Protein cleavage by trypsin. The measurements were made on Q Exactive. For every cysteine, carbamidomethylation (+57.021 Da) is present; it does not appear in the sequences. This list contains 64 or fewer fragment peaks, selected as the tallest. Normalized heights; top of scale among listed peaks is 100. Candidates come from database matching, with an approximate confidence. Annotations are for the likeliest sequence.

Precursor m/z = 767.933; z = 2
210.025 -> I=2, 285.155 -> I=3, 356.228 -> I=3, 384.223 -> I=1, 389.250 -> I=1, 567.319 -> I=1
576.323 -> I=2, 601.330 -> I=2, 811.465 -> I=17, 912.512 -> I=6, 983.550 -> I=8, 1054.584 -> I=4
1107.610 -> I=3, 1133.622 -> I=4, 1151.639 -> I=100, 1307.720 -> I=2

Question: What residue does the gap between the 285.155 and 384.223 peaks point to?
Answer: The gap comes to 99.068. The residue that fits is valine (V), residue mass 99.068.

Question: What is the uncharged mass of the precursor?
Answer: M = (m/z − 1.00728) × 2 = 1533.851 Da.

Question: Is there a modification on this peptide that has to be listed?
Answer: No, there is none to report.

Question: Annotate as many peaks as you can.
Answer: b4 = 285.155, a5 = 356.228, b5 = 384.223, y3 = 389.250, y11-H2O^2 = 567.319, y11^2 = 576.323, y5 = 601.330, y7 = 811.465, y8 = 912.512, y9 = 983.550, y10 = 1054.584, y11-H2O = 1133.622, y11 = 1151.639, y13 = 1307.720

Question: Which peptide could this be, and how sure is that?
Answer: AGVGVPAATPLPDTLR (near certain, 99%)

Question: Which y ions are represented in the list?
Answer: y3, y5, y7, y8, y9, y10, y11 and y13.